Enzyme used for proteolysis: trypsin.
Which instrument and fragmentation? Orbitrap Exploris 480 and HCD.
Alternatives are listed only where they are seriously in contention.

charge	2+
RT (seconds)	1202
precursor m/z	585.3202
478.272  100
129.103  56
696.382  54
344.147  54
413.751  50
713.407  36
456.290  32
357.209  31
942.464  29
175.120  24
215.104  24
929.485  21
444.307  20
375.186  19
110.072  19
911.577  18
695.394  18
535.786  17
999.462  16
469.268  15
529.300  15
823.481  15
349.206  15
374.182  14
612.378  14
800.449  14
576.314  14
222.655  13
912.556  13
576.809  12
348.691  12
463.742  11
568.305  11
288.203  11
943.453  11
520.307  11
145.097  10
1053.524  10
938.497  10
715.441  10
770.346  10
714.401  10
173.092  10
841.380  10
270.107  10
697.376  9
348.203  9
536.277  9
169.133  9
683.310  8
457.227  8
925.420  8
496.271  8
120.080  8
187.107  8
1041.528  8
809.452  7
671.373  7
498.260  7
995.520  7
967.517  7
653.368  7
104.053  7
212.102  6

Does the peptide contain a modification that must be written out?
No.

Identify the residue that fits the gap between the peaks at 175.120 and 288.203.
The interval measures 113.083 and matches leucine or isoleucine (L/I), residue mass 113.084.

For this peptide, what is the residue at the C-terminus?
R = arginine.

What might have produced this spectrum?
VDELPGDRLR (confidence 0.99)

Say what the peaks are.
175.120 -> y1; 288.203 -> y2; 444.307 -> y3; 713.407 -> y6; 357.209 -> y6 2+; 413.751 -> y7 2+; 478.272 -> y8 2+; 535.786 -> y9 2+; 215.104 -> b2; 344.147 -> b3; 457.227 -> b4; 995.520 -> b9; 498.260 -> b9 2+; 695.394 -> y6-H2O; 696.382 -> y6-NH3; 348.203 -> y6-H2O 2+; 348.691 -> y6-NH3 2+; 938.497 -> y8-NH3; 469.268 -> y8-H2O 2+; 1053.524 -> y9-NH3; 536.277 -> b5-H2O; 187.107 -> a2; 576.314 -> precursor-H2O 2+; 576.809 -> precursor-NH3 2+

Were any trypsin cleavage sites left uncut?
1 found, after R8.

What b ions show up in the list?
b2, b3, b4 and b9.

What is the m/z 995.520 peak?
Peak at m/z 995.520, assigned b9: the first 9 residues (VDELPGDRL), charge 1+.

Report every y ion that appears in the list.
y1, y2, y3, y6, y7, y8 and y9.